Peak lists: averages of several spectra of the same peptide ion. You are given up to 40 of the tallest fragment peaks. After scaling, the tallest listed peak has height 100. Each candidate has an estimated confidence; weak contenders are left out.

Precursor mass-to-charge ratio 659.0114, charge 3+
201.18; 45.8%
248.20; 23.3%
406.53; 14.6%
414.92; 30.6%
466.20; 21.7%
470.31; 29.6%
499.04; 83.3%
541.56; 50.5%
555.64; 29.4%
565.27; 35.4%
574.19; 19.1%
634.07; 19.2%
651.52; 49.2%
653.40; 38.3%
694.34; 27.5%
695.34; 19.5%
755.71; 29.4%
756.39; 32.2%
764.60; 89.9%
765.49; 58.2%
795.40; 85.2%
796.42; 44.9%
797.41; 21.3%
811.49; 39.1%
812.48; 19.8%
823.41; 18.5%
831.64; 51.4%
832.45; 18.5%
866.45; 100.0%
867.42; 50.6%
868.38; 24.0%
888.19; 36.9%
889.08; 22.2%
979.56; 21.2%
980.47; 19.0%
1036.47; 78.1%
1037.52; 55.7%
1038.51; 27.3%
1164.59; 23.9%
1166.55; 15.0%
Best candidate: SL[Label:13C(6)]LKPEHQGLATEVMC[Carbamidomethyl]R 99%
Modifications: a heavy SILAC label on L2 and carbamidomethylation on C16
Chemical formula: C77[13C]6H141N25O26S2
Theoretical neutral mass: 1974.0122 Da
Explained intensity: 62%
Ion assignments: 466.20 (y3 +MC[Carbamidomethyl]R), 565.27 (y4 +V), 694.34 (y5 +E), 795.40 (y6 +T), 866.45 (y7 +A), 979.56 (y8 +L), 1036.47 (y9 +G), 1164.59 (y10 +Q), 651.52 (y11++ +H), 764.60 (y13++ +PE), 811.49 (b7), 406.53 (b7++), 470.31 (b8++ +Q), 499.04 (b9++ +G), 555.64 (b10++ +L), 653.40 (precursor-H2O+++), 796.42 (y6 iso1), 812.48 (b7 iso1), 867.42 (y7 iso1), 1037.52 (y9 iso1)

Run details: The sample was taken from Escherichia coli. Precursor fragmentation: HCD. The fragment scans are low resolution (about ±0.5 m/z).